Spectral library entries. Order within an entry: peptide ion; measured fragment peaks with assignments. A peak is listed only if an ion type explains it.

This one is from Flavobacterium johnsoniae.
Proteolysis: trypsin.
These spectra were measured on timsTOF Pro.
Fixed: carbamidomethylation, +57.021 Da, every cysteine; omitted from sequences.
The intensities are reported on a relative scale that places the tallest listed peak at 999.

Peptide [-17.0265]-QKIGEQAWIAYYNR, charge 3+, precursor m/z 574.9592
mz: 240.132, int: 120, assignment: b2; mz: 428.212, int: 51, assignment: int. IGEQ;
mz: 442.245, int: 11, assignment: int. AWIA; mz: 452.226, int: 372, assignment: y3;
mz: 462.737, int: 55, assignment: b8++; mz: 521.273, int: 13, assignment: b5-H2O;
mz: 598.263, int: 22, assignment: y4-NH3; mz: 615.290, int: 457, assignment: y4;
mz: 650.319, int: 32, assignment: b6-NH3; mz: 667.347, int: 113, assignment: b6;
mz: 686.326, int: 999, assignment: y5; mz: 710.389, int: 36, assignment: a7;
mz: 721.362, int: 13, assignment: b7-NH3; mz: 738.381, int: 88, assignment: b7;
mz: 799.413, int: 157, assignment: y6; mz: 924.461, int: 212, assignment: b8;
mz: 985.501, int: 24, assignment: y7; mz: 1020.515, int: 28, assignment: b9-NH3;
mz: 1037.531, int: 54, assignment: b9
Confidence in the match: 0.99

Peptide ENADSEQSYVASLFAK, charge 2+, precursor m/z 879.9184
mz: 365.217, int: 153, assignment: y3; mz: 430.154, int: 57, assignment: b4;
mz: 499.177, int: 72, assignment: b5-H2O; mz: 565.329, int: 63, assignment: y5;
mz: 628.214, int: 192, assignment: b6-H2O; mz: 636.373, int: 188, assignment: y6;
mz: 646.226, int: 83, assignment: b6; mz: 735.440, int: 282, assignment: y7;
mz: 756.282, int: 47, assignment: b7-H2O; mz: 843.308, int: 38, assignment: b8-H2O;
mz: 844.310, int: 75, assignment: b8-NH3; mz: 861.333, int: 37, assignment: b8;
mz: 871.405, int: 103, assignment: precursor-NH3++; mz: 898.495, int: 121, assignment: y8;
mz: 985.545, int: 188, assignment: y9; mz: 1006.385, int: 41, assignment: b9-H2O;
mz: 1113.597, int: 300, assignment: y10; mz: 1123.452, int: 102, assignment: b10;
mz: 1242.645, int: 177, assignment: y11; mz: 1758.822, int: 999, assignment: precursor
Confidence in the match: 0.99

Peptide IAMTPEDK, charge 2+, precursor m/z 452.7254
mz: 227.103, int: 126, assignment: int. PE; mz: 244.127, int: 185, assignment: y2-H2O;
mz: 373.176, int: 109, assignment: y3-H2O; mz: 443.175, int: 97, assignment: int. TPED;
mz: 470.223, int: 138, assignment: y4-H2O; mz: 488.236, int: 697, assignment: y4;
mz: 589.284, int: 200, assignment: y5; mz: 720.324, int: 863, assignment: y6;
mz: 791.358, int: 999, assignment: y7
Confidence in the match: 0.99